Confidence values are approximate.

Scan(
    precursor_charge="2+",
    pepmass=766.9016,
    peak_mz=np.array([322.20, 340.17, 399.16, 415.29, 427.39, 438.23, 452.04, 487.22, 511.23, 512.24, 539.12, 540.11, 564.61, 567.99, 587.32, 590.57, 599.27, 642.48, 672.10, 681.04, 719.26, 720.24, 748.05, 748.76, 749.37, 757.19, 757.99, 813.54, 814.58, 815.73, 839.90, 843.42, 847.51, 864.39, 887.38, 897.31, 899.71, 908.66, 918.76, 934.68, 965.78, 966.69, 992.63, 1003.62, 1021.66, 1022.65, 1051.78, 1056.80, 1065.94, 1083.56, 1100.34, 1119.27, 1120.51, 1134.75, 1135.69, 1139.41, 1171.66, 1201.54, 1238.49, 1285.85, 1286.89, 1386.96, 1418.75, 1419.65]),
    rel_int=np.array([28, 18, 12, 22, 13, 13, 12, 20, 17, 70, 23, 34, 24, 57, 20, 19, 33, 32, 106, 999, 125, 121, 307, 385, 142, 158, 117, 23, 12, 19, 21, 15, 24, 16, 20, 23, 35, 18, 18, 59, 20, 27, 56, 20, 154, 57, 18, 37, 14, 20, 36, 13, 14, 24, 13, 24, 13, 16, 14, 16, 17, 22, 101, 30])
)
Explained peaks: 415.29 [y7-H2O^2], 512.24 [b5], 567.99 [y10^2], 599.27 [b6], 672.10 [y12-H2O^2], 681.04 [y12^2], 719.26 [y6], 847.51 [y7], 934.68 [y8], 992.63 [b10-H2O], 1003.62 [y9-H2O], 1021.66 [y9], 1022.65 [y9 isotope], 1134.75 [y10], 1135.69 [y10 isotope]
Top candidate: GDPEISSKPVQFTK (prob. 99%)
Modified residues: none; Matched intensity: 45%; Backbone bonds with an ion: 6 of 13; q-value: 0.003; Neutral mass: 1531.789 Da; Cleavage: one end was not made by the enzyme; Order not fixed by the main ion series: G1-D2, P3-E4, P9-K14

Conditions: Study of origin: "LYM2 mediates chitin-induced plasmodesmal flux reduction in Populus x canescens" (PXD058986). Taxon: Populus tremula x Populus alba. Conditions of this sample: strain: INRA 717-1B4; material: leaf; extract: chitin bead affinity pull-down, SDS-PAGE gel slice in-gel tryptic digest. Peptides were produced with trypsin as the protease. Instrument: LTQ Orbitrap Velos. Expect fragment mass errors of up to 0.5 m/z.